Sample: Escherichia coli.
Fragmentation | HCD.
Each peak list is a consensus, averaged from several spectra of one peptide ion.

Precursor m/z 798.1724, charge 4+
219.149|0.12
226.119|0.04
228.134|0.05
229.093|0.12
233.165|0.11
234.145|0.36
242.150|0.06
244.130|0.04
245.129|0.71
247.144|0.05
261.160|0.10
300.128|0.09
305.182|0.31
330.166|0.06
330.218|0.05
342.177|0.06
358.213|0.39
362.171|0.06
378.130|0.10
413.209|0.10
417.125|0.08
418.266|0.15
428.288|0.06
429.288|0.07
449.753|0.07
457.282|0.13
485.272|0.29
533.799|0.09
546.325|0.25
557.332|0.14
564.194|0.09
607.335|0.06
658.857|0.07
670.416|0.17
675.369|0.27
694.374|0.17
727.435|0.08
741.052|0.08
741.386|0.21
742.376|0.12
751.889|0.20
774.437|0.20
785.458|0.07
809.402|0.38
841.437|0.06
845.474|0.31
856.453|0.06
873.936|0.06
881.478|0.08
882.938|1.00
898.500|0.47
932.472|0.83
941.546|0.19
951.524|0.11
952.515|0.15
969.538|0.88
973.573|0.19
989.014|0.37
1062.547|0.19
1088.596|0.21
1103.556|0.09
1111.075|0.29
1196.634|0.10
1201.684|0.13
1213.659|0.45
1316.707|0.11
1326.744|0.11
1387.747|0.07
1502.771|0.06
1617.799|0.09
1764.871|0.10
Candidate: KVSLELGGNAPFIVFDDADLDKAVEGALASK
Est. probability: 0.99
Lower-ranked matches: -
Organism: Escherichia coli | Residues the ladder does not order: K1-V2, S3-L4, G8-N9, G26-A27, S30-K31
Identified fragments: 219.149 int VF-CO | 228.134 int LGG | 229.093 int GGN | 233.165 int FI-CO | 234.145 y2 | 242.150 int GAL | 244.130 int DK | 245.129 int PF | 247.144 int VF | 261.160 int FI | 300.128 int GGNA | 305.182 y3 | 330.166 int SLE | 342.177 int LGGN | 358.213 int PFI | 362.171 int VFD | 378.130 int FDD | 417.125 int DDAD | 418.266 y4 | 428.288 b4 | 449.753 b9++ | 457.282 int PFIV | 485.272 b10++ | 533.799 b11++ | 546.325 y6 | 557.332 b5 | 607.335 b12++ | 658.857 y13++ | 670.416 b6 | 675.369 y7 | 694.374 y14++ | 727.435 b7 | 741.052 y21+++ | 741.386 y29++++ | 751.889 y15++ | 774.437 y8 | 809.402 y16++ | 845.474 y9 | 873.936 y17-H2O++ | 881.478 b9-NH3 | 882.938 y17++ | 898.500 b9 | 932.472 y18++ | 941.546 a10 | 951.524 b10-H2O | 952.515 b10-NH3 | 969.538 b10 | 973.573 y10 | 989.014 y19++ | 1062.547 y20++ | 1088.596 y11 | 1111.075 y21++ | 1196.634 b12-NH3 | 1201.684 y12 | 1213.659 b12 | 1316.707 y13 | 1326.744 b13 | 1387.747 y14 | 1502.771 y15 | 1617.799 y16 | 1764.871 y17